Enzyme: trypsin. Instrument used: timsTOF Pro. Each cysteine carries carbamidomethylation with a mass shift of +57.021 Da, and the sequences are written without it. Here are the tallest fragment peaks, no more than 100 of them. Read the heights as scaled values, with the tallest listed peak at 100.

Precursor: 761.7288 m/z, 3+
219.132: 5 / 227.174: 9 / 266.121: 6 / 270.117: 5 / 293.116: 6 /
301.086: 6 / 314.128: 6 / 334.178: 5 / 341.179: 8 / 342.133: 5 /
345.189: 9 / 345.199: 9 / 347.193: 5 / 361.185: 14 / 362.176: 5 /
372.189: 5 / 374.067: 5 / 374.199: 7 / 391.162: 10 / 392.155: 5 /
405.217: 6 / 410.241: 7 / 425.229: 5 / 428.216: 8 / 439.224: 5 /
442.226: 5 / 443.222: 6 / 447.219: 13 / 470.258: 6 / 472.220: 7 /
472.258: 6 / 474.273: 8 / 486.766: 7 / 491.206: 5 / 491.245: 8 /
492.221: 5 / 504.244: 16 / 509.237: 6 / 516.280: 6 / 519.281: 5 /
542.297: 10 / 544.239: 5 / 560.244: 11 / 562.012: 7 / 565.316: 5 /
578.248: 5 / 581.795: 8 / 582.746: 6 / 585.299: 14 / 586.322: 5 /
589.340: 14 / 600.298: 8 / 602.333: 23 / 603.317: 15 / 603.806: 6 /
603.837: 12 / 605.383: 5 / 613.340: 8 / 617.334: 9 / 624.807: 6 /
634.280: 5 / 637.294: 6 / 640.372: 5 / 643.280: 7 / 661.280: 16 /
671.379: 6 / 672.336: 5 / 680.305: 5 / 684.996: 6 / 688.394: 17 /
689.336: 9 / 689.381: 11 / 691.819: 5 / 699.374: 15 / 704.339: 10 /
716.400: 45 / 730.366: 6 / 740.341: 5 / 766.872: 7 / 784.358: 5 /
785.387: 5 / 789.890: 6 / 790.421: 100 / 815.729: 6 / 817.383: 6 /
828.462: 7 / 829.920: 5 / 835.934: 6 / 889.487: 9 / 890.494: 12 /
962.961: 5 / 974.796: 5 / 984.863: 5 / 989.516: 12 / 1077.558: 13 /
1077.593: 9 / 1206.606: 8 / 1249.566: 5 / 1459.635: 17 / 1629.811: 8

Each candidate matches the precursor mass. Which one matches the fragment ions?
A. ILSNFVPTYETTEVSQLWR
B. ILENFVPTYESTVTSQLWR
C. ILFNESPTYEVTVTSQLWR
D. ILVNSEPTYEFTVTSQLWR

Answer: B
Matched b and y ion counts: 6 for A, 13 for B, 8 for C and 7 for D.

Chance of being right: 99%
Assigned peaks:
790.421  y6+
716.400  b6+
602.333  y4+
504.244  LENF internal
699.374  b6-NH3+
361.185  NFV internal
1077.558  b9+
689.381  y5+
391.162  ENF internal
617.334  b5+
227.174  b2+
345.189  y5++
889.487  y7+
600.298  b5-NH3+
474.273  y3+
1206.606  b10+
486.766  y8-H2O++
470.258  b4+
603.806  y10++
578.248  PTYES internal
672.336  y5-NH3+